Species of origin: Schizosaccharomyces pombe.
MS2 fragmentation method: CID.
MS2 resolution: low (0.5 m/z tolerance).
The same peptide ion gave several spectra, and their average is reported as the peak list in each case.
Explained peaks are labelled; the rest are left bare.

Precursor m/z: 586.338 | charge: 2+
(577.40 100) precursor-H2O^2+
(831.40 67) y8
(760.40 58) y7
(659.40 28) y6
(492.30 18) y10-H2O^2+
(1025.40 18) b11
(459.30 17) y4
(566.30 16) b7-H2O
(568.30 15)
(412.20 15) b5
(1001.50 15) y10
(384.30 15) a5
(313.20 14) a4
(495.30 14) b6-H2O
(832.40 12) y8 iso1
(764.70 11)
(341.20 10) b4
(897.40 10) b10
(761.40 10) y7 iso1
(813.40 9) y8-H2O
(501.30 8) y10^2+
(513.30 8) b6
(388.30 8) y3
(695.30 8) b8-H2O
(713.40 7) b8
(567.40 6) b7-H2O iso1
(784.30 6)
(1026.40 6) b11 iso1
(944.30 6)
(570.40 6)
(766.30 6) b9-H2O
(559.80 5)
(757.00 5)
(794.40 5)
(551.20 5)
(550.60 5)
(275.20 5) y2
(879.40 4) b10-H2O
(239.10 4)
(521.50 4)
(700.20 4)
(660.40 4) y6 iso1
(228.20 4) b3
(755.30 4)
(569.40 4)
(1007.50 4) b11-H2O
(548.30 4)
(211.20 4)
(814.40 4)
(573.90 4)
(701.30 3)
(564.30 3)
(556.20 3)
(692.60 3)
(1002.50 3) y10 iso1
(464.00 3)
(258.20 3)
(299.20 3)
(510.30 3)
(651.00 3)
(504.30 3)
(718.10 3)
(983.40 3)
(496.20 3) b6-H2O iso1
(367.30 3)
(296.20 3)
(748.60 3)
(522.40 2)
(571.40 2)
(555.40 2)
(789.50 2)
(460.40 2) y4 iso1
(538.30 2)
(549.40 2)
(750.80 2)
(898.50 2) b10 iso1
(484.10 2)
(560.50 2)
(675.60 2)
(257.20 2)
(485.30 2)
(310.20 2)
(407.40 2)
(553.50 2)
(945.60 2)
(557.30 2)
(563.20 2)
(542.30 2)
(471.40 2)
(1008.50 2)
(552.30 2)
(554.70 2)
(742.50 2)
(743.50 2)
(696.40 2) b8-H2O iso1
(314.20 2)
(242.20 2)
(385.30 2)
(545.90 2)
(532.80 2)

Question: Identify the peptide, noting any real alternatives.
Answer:
1) GIGLATAEALQK (confidence 0.99)